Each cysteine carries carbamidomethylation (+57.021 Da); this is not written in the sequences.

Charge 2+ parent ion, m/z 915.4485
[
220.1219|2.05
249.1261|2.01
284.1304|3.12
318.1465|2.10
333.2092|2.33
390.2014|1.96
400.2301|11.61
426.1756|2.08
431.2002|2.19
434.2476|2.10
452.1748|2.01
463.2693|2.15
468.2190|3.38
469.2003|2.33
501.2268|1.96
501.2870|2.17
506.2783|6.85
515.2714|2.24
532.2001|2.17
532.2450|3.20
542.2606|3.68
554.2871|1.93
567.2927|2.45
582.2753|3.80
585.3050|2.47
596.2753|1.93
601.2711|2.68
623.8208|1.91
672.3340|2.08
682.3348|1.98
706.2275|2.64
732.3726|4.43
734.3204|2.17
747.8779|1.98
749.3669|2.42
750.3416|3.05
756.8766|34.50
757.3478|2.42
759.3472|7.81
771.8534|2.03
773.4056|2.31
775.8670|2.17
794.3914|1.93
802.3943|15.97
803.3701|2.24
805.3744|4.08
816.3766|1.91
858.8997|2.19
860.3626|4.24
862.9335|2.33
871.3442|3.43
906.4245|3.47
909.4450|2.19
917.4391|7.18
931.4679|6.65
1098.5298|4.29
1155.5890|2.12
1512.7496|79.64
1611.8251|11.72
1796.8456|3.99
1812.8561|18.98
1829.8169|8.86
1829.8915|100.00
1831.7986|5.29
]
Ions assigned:
400.2301: y4
585.3050: y6 +NA
732.3726: y7 +F
931.4679: y9 +QA
1512.7496: y15
756.8766: y15²⁺
1611.8251: y16 +V
318.1465: b3 +SMV
601.2711: b6 +PDA
1098.5298: b11
747.8779: y15-H2O²⁺
862.9335: y17-H2O²⁺
1829.8915: precursor
469.2003: internal PDANA
Best hit: SMVPDANALQAFNAPGAR, highly likely
Modified residues: none
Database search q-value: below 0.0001
Protein match: Oligopeptide transporter, OPT superfamily (Amuc_1222, B2URG2)
Location: 487-504
Species: Akkermansia muciniphila
Neutral mass: 1828.882 Da
Order not shown by the fragments: S1-M2, P4-A6, N7-L9, Q10-A11, N13-A14, P15-R18

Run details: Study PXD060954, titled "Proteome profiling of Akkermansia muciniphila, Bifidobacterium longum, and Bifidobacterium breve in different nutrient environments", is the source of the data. The sample was prepared from Akkermansia muciniphila ATCC BAA-835. Sample conditions: strain: ATCC BAA-835; treatment: monoculture; medium: BHI base medium; material: cell pellet; time: 24 h. Proteolysis: trypsin. MS/MS acquired on timsTOF Pro.